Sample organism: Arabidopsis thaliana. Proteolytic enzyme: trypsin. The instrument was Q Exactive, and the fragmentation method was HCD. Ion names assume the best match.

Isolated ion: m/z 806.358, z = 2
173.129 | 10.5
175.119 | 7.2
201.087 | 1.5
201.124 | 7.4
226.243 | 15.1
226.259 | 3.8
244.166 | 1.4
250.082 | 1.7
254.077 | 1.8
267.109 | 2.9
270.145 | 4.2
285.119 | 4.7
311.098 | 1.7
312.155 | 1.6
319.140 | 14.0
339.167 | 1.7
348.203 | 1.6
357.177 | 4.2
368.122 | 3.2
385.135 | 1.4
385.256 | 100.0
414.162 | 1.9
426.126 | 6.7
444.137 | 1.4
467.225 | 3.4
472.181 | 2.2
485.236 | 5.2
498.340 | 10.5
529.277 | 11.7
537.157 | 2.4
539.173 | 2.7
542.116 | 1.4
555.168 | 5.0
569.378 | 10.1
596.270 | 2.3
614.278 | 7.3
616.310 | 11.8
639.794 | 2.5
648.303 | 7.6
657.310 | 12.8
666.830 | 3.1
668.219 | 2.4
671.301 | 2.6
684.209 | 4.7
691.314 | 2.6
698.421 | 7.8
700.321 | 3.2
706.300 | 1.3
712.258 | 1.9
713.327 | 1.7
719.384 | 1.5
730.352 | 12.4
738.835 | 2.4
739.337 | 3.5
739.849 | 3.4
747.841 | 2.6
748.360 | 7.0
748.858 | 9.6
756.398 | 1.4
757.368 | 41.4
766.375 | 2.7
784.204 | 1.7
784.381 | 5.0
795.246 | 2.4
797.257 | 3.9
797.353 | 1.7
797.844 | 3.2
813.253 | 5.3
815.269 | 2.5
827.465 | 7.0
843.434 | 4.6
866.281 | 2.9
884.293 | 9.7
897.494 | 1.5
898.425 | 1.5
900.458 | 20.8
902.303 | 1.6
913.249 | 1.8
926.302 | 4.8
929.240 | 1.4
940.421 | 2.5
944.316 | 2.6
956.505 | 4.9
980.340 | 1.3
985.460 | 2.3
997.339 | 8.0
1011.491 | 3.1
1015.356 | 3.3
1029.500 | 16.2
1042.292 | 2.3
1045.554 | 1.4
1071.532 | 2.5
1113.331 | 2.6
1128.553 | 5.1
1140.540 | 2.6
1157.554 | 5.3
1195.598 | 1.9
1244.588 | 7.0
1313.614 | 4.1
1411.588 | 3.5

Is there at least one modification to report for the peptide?
Yes, it is modified: phosphorylation on S3.

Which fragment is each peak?
y2 at 319.14, y4 at 529.28, y5 at 616.31, y6 at 730.35, y7 at 843.43, y8 at 900.46, y9 at 1029.50, y10 at 1157.55, y11 at 1244.59, y12 at 1411.59, y12^2 at 706.30, b2 at 201.12, b3 at 368.12, b6 at 712.26, y6-NH3 at 713.33, y9-H2O at 1011.49, y10-NH3 at 1140.54, y12-H3PO4 at 1313.61, y12-H3PO4^2 at 657.31, b3-H3PO4 at 270.15, b4-H3PO4 at 357.18, b5-H3PO4 at 485.24, b6-H3PO4 at 614.28, b7-H3PO4 at 671.30, b8-H3PO4 at 784.38, b9-H3PO4 at 898.43, b10-H3PO4 at 985.46, b12-H3PO4 at 1195.60, b13-H3PO4^2 at 666.83, a2 at 173.13, prec-H3PO4^2 at 757.37, prec-H2O^2 at 797.35, prec-NH3^2 at 797.84, PIH internal at 348.20

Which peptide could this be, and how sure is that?
  SLS[Phospho]SQEGLNSPIHY, confident

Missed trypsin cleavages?
No.